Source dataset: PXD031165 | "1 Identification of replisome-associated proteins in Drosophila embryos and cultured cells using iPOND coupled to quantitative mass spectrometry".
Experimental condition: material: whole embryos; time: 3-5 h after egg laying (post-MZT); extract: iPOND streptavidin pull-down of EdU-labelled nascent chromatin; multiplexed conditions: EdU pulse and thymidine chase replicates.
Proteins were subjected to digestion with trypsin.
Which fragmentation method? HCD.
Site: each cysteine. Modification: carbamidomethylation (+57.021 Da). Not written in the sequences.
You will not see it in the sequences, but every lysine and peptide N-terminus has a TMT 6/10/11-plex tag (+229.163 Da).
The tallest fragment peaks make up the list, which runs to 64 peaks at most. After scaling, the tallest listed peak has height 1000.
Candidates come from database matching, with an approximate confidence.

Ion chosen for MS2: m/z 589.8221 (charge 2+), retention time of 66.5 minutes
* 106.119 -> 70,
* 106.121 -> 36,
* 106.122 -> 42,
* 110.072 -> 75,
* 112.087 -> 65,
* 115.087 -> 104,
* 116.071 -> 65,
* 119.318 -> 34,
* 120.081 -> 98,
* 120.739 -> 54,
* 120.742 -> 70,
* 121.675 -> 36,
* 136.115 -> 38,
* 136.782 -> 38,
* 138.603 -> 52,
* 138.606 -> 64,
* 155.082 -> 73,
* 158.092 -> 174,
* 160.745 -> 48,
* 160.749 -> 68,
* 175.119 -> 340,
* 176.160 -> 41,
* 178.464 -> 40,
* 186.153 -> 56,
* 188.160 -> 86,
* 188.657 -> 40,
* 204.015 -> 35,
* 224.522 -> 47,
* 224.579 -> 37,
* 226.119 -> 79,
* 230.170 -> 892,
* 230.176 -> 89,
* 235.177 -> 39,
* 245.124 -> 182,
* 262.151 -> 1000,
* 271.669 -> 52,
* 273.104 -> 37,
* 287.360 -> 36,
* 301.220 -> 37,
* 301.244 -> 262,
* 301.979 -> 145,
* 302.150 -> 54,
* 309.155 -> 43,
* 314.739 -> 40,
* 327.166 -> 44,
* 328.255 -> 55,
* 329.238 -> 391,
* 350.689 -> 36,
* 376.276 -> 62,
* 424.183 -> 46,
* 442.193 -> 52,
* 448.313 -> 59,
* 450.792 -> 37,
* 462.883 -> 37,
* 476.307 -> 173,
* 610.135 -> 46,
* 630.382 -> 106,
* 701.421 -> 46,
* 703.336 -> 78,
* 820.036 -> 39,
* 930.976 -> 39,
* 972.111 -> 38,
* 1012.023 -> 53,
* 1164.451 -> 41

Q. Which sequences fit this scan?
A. {"VFPGATDSR": "confident, 99%"}

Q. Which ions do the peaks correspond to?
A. {"112.087": "imm(R-NH3)", "120.081": "imm(F)", "155.082": "int(PG)", "158.092": "y1-NH3", "175.119": "y1", "226.119": "int(PGA)", "230.170": "cleaved tag", "245.124": "y2-NH3", "262.151": "y2", "301.244": "a1", "302.150": "int(FPG)", "327.166": "int(PGAT)", "329.238": "b1", "442.193": "int(PGATD)", "448.313": "a2", "476.307": "b2", "630.382": "b4", "701.421": "b5", "703.336": "y7"}

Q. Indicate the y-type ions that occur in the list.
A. y1, y2 and y7.

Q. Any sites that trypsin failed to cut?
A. No missed cleavages.